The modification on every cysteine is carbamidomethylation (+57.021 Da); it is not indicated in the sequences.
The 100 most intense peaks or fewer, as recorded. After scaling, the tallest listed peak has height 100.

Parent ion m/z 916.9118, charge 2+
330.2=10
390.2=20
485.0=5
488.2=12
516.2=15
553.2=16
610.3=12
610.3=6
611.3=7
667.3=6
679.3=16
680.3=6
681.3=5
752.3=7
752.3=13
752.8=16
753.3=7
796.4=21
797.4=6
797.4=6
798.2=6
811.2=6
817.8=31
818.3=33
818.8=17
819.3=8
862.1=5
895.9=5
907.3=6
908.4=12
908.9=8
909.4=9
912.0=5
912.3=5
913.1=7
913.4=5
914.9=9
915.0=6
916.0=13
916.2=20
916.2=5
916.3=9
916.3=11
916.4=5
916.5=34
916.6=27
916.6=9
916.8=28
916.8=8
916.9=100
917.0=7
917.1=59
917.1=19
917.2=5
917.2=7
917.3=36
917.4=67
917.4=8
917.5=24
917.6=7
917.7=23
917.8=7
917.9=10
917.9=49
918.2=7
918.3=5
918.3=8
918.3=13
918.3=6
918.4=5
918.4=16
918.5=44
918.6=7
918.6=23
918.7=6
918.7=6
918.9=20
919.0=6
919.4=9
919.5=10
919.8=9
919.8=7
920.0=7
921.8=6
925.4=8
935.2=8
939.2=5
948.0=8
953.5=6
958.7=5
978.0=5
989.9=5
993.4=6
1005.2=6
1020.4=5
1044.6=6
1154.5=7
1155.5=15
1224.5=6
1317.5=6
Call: VVMWYDNEWGYSQR (very strong)
PTMs: none; Chemical formula: C84H113N21O24S; Calculated mass: 1831.7988 Da; Mass error: +5.6 ppm; Matched intensity: 16%; Backbone bonds with an ion: 9 of 13; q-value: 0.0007; Measured neutral mass: 1831.809 Da; Order not shown by the fragments: D6-N7, S12-R14
Peaks accounted for: [(330.2, "b3"), (390.2, "y3"), (488.2, "a4"), (516.2, "b4"), (553.2, "y4"), (610.3, "y5"), (679.3, "b5"), (680.3, "b5 iso1"), (752.8, "y11++"), (796.4, "y6"), (797.4, "y6 iso1"), (818.3, "y12++"), (925.4, "y7"), (1020.4, "b8-NH3"), (1154.5, "y9"), (1317.5, "y10")]

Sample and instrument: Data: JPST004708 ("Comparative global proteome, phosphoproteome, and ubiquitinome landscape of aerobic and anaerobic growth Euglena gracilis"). The biological source of the sample is Euglena gracilis. Euglena gracilis cells were grown aerobically in nitrogen-free medium and then shifted to sealed, dark, non-shaken anaerobic incubation for 2 days, to study metabolic adaptation to anoxia. Global proteome, phosphoproteome and ubiquitome were profiled with three biological replicates per condition; these runs are the ubiquitinome (K-GG enriched) set. Sample details: strain: NIES-48; material: cells; treatment: aerobic; medium: nitrogen-free modified Cramer-Myers medium pH 3.5; extract: K-epsilon-GG ubiquitin remnant peptide enrichment; method: timsTOF HT, 60 min gradient, DDA. Proteins were digested with trypsin. Expect fragment mass errors of up to 0.5 m/z.